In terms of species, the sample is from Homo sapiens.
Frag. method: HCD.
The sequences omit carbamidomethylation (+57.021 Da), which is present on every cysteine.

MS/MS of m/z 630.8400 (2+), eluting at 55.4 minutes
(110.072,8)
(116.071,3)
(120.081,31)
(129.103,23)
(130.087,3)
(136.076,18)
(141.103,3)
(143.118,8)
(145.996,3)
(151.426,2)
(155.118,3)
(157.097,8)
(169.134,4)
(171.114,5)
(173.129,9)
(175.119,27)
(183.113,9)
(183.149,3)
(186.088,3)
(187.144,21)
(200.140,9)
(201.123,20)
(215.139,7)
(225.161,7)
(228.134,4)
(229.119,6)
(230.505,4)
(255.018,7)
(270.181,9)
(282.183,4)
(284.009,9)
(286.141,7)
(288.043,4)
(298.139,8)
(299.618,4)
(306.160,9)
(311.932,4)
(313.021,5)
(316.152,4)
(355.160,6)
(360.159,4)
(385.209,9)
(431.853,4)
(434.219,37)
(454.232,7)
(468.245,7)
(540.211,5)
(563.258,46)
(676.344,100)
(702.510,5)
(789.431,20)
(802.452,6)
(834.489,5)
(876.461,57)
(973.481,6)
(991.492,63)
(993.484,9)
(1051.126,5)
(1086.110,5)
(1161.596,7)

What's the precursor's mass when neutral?
Take the m/z, subtract 1.00728, multiply what remains by 2, and you get 1259.665 Da.

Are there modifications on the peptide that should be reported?
Nope.

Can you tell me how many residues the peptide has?
11 residues.

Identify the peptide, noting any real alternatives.
- VGIDSILEQMR: probable, 90%

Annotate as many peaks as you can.
175.12  y1 +R
306.16  y2 +M
434.22  y3 +Q
563.26  y4 +E
676.34  y5 +L
789.43  y6 +I
876.46  y7 +S
991.49  y8 +D
1161.60  y10 +GI
157.10  b2 +VG
270.18  b3 +I
385.21  b4 +D
973.48  y8-18
454.23  b5-18
129.10  a2
143.12  int GI-28
171.11  int GI
173.13  int SI-28
183.11  int SI-18
201.12  int SI
229.12  int ID
286.14  int GID
298.14  int IDS-18
316.15  int IDS